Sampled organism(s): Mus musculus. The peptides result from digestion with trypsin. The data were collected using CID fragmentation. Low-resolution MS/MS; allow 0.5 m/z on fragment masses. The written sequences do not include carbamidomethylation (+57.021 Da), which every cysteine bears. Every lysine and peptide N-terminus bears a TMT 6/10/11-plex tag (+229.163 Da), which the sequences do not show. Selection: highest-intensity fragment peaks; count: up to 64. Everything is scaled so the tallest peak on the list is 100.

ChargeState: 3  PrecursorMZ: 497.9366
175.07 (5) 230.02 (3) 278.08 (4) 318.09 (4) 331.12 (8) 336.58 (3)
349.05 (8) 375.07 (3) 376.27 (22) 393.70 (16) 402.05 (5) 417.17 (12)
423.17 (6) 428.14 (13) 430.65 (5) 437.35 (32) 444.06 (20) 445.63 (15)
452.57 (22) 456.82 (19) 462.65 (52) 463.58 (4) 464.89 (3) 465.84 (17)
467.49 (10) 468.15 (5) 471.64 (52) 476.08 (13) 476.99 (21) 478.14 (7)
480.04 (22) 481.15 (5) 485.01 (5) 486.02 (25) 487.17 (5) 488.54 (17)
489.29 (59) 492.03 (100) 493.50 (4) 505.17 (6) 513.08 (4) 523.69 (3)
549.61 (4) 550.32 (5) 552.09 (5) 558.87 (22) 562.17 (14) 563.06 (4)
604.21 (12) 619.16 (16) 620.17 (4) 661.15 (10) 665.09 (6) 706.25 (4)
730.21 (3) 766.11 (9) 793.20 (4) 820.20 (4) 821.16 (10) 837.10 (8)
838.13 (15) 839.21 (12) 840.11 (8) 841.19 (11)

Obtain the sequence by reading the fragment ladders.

Given a precursor m/z of 497.9366 and a charge of 3+, the neutral mass equals 1490.788 Da.

In the y series, reading runs from the C-terminus and begins at water plus a proton (19.018):
y1 376.27: +357.25 = K(+229.16)
y2 505.17: +128.90 = E
y3 562.17: +57.00 = G
y4 619.16: +56.99 = G
y5 706.25: +87.09 = S
y6 820.20: +113.95 = N
MH+ minus the last y ion: 671.60 = a gap, not read here

So far the sequence reads [671.60 Da]NSGGEK, with masses in place of the unread parts.

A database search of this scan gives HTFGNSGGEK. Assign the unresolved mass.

The gap of 671.60 is (+229.16)-HTFG, calculated 671.359.
The whole peptide comes to 1490.788 Da, against 1490.788 measured.

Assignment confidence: near certain
Fragment ions: y1 at 376.27, b5^2 at 393.70, b6-18^2 at 428.14, b6^2 at 437.35, b7-18^2 at 456.82, b7^2 at 465.84, b2 at 468.15, prec-18^3 at 492.03, y2 at 505.17, b9^2 at 558.87, y3 at 562.17, y3+i at 563.06, y4 at 619.16, y4+i at 620.17, y5 at 706.25, y6 at 820.20